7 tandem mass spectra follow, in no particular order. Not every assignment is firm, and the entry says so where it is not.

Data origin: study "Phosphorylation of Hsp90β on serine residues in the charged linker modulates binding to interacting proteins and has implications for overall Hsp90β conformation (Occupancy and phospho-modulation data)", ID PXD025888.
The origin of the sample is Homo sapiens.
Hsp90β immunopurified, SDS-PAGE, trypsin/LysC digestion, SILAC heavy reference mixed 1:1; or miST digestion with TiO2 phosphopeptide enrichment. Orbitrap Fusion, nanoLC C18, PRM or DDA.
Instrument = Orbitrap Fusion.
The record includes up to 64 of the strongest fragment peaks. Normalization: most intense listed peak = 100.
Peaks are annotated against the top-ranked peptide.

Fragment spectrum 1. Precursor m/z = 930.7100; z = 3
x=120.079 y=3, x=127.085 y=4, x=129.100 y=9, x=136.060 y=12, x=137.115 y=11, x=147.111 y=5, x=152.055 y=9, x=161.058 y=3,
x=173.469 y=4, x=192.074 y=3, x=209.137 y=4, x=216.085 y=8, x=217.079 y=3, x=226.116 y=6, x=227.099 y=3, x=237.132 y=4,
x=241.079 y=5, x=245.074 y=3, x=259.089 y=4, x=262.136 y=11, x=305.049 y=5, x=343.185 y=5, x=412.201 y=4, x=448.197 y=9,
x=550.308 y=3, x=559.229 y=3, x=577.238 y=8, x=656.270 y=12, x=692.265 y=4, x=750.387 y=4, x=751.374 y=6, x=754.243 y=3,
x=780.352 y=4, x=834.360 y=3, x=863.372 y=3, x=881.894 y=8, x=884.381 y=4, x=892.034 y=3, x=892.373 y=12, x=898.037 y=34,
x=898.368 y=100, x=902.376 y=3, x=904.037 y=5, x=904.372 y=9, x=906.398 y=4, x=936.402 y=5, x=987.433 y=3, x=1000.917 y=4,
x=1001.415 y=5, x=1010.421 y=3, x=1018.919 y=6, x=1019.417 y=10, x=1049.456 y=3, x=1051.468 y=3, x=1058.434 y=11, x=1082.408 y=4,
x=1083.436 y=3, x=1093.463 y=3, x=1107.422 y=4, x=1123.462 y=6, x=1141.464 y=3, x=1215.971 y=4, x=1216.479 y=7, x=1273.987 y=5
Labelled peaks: none made
Shortlist: unidentified
Observed mass: 2789.108 Da

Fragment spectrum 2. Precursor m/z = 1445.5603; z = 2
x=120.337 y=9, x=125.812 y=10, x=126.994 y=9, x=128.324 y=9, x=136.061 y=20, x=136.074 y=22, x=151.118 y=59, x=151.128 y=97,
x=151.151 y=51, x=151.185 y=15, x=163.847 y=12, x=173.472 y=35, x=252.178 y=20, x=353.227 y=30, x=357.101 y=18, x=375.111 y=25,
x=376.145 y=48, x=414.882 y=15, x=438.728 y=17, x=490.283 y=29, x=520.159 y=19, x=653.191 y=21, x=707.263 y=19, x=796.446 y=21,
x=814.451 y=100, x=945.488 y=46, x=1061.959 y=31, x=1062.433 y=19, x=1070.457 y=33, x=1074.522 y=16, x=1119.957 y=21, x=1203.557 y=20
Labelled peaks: none made
Shortlist: no reliable match
Observed mass: 2889.106 Da

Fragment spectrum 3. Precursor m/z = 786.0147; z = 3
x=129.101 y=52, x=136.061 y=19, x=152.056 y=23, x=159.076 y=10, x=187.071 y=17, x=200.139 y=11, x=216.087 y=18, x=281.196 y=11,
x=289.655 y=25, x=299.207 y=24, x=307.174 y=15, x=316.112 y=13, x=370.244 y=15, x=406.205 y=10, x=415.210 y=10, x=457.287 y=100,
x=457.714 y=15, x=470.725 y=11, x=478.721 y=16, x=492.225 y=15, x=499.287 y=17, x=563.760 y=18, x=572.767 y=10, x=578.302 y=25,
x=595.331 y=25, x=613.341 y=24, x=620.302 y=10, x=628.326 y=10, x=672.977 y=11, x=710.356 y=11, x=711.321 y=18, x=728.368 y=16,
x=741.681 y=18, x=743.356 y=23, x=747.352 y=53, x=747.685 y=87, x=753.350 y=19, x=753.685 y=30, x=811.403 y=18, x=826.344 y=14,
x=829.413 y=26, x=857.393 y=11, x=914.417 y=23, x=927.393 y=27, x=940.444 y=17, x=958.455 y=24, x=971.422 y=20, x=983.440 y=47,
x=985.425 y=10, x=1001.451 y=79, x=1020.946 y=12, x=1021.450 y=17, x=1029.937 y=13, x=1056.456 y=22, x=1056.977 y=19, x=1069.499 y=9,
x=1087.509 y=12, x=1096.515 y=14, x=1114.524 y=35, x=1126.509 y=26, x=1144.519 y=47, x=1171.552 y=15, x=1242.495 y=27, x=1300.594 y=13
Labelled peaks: 457.287 y4 | 711.321 y6 +SS[+79.9663] | 826.344 y7 +D | 927.393 y8 +T | 1242.495 y11 +GEE | 200.139 b2 +KA | 299.207 b3 +V | 370.244 b4 +A | 499.287 b5 +E | 628.326 b6 +E | 743.356 b7 +D | 857.393 b8 +N | 914.417 b9 +G | 457.714 b9++ | 1001.451 b10 +S | 1114.524 b11 +I | 1171.552 b12 +G | 1300.594 b13 +E | 129.101 y1-H2O | 613.341 y6-H3PO4 | 307.174 y6-H3PO4++ | 728.368 y7-H3PO4 | 829.413 y8-H3PO4 | 415.210 y8-H3PO4++ | 958.455 y9-H3PO4 | 1087.509 y10-H3PO4 | 1144.519 y11-H3PO4 | 572.767 y11-H3PO4++ | 281.196 b3-H2O | 983.440 b10-H2O | 492.225 b10-H2O++ | 1096.515 b11-H2O | 753.350 prec-H3PO4+++ | 159.076 GE-CO internal | 187.071 GE internal | 316.112 GEE internal | 753.685 prec-H3PO4+++ iso1
Shortlist:
#1 KAVAEEDNGSIGEETDSS[+79.9663]PGRK | fairly high
#2 KAVAEEDNGSIGEETDS[+79.9663]SPGRK | very low
Backbone bonds with an ion: 16 of 21 | Observed mass: 2355.022 Da

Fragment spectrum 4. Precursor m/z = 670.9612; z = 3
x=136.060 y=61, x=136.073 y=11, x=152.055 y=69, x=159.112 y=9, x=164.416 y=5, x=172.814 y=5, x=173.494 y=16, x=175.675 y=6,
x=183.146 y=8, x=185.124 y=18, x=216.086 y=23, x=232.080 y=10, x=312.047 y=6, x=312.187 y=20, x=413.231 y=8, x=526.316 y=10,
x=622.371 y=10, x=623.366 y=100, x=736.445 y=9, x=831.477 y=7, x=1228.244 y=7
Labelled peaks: none made
Shortlist: unassigned
Observed mass: 2009.862 Da

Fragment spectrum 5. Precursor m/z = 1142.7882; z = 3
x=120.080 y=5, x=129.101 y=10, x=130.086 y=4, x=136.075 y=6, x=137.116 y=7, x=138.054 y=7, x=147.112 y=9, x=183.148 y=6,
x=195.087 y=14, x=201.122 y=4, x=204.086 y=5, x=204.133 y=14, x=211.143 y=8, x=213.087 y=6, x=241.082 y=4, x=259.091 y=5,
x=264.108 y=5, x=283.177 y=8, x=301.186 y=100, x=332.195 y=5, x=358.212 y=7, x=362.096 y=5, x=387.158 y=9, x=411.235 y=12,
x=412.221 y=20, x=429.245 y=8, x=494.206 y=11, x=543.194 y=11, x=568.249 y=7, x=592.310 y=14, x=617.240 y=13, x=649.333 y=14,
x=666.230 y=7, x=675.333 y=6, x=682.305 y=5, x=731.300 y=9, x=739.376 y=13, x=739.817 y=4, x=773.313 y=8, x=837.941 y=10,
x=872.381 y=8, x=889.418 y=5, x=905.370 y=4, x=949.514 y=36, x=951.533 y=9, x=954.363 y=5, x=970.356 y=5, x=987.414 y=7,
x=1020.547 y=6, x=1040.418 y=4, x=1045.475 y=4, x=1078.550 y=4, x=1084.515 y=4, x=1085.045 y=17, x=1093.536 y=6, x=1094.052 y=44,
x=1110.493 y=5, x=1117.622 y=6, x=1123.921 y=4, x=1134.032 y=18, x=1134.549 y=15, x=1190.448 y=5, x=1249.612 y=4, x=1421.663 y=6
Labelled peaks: 147.112 y1 +K | 204.133 y2 +G | 301.186 y3 +P | 429.245 y4 +Q | 592.310 y5 +Y | 739.376 y6 +F | 949.514 y8 +PL | 1020.547 y9 +A | 1249.612 y11 +DN | 1421.663 y13 +GD | 195.087 b2 +HG | 970.356 b8 | 543.194 b9++ +D | 666.230 b11++ +MD | 129.101 y1-H2O | 130.086 y1-NH3 | 283.177 y3-H2O | 411.235 y4-H2O | 412.221 y4-NH3 | 264.108 b3-H3PO4 | 773.313 b7-H3PO4 | 387.158 b7-H3PO4++ | 872.381 b8-H3PO4 | 987.414 b9-H3PO4 | 494.206 b9-H3PO4++ | 617.240 b11-H3PO4++ | 731.300 b13-H3PO4++ | 954.363 b17-H3PO4++ | 1190.448 b22-H3PO4++ | 183.148 PL-CO internal | 211.143 PL internal | 358.212 PLF internal | 362.096 DMD internal | 649.333 PLFYQ internal | 120.080 imm. F | 136.075 imm. Y
Shortlist:
#1 HGS[+79.9663]SRS[+79.9663]VVDMDLDDTDDGDDNAPLFYQPGK | very low
#2 HGS[+79.9663]S[+79.9663]RSVVDMDLDDTDDGDDNAPLFYQPGK | very low
#3 HGSS[+79.9663]RS[+79.9663]VVDMDLDDTDDGDDNAPLFYQPGK | very low
Observed mass: 3425.343 Da

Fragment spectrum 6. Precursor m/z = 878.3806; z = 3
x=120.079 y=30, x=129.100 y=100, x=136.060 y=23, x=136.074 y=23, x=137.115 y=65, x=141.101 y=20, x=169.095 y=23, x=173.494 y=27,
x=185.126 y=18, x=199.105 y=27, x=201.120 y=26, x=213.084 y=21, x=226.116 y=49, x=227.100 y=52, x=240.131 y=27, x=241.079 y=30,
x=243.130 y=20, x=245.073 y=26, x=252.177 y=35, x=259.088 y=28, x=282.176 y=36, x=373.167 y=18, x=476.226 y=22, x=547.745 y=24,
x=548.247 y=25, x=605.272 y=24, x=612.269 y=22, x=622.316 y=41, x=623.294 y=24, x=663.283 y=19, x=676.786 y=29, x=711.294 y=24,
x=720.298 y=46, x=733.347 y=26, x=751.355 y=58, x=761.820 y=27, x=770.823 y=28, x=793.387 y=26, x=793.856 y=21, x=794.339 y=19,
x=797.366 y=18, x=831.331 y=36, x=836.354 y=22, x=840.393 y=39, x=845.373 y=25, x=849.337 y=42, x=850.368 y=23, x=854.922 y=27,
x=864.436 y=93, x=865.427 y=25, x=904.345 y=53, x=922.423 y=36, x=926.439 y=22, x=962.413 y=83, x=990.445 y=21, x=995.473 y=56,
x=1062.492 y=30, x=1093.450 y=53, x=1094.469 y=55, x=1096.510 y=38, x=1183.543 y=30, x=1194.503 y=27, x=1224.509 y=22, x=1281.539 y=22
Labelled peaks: 252.177 y2 +PK[+8.0142] | 605.272 y5 +SVS[+79.9663] | 720.298 y6 +D | 849.337 y7 +E | 962.413 y8 +L | 1093.450 y9 +M | 1194.503 y10 +T | 1281.539 y11 +S | 476.226 b4 | 623.294 b5 +F | 793.387 b7 +GL | 922.423 b8 +E | 1094.469 b10 +GD | 547.745 b10++ | 612.269 b11++ +E | 676.786 b12++ +E | 770.823 b14++ +ST | 836.354 b15++ +M | 137.115 y1-H2O | 622.316 y6-H3PO4 | 751.355 y7-H3PO4 | 831.331 y7-H2O | 864.436 y8-H3PO4 | 995.473 y9-H3PO4 | 1096.510 y10-H3PO4 | 1183.543 y11-H3PO4 | 663.283 b6-NH3 | 711.294 b13-H2O++ | 761.820 b14-H2O++ | 241.079 EE-H2O internal | 243.130 LE internal | 245.073 DE internal | 259.088 EE internal | 120.079 imm. F | 548.247 b10++ iso1 | 865.427 y8-H3PO4 iso1
Shortlist:
#1 SK[+8.0142]DHFGLEGDEESTMLEDSVS[+79.9663]PK[+8.0142] | fairly high
Backbone bonds with an ion: 14 of 22 | Observed mass: 2632.120 Da

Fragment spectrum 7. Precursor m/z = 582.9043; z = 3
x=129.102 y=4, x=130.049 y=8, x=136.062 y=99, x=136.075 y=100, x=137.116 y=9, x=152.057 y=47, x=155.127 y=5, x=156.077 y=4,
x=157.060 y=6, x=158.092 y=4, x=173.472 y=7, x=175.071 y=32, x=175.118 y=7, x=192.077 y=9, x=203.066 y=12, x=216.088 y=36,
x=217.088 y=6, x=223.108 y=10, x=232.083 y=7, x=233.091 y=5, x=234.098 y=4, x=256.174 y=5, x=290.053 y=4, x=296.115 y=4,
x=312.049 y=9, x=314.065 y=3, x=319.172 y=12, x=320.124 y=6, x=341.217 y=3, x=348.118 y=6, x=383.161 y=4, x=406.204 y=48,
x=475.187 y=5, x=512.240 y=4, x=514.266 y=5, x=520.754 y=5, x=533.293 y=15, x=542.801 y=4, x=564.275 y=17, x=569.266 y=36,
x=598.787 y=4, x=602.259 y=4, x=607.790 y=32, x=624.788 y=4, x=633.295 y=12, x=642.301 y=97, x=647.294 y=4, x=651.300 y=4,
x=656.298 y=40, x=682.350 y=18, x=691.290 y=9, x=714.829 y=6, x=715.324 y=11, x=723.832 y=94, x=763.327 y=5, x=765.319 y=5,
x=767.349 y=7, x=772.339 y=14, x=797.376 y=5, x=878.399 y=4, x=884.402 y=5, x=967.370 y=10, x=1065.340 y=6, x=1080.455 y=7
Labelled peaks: 175.118 y1 +R | 319.172 y3 +SG | 406.204 y4 +S | 569.266 y5 +Y | 682.350 y6 +L | 797.376 y7 +D | 884.402 y8 +S | 520.754 y9++ +R | 564.275 y10++ +S | 607.790 y11++ +S | 691.290 y12++ +S[+79.9663] | 203.066 b2 +DS | 1065.340 b9 | 158.092 y1-NH3 | 512.240 y9-NH3++ | 598.787 y11-H2O++ | 642.301 y12-H3PO4++ | 723.832 y13-H3PO4++ | 767.349 y14-H3PO4++ | 348.118 b3-H2O | 765.319 b7-H3PO4 | 383.161 b7-H3PO4++ | 967.370 b9-H3PO4 | 1080.455 b10-H3PO4 | 175.071 a2 | 136.075 imm. Y
Shortlist:
#1 DSYS[+79.9663]SSRSDLYSSGR | fairly high
#2 DSYSS[+79.9663]SRSDLYSSGR | very low
Backbone bonds with an ion: 12 of 14 | Observed mass: 1745.691 Da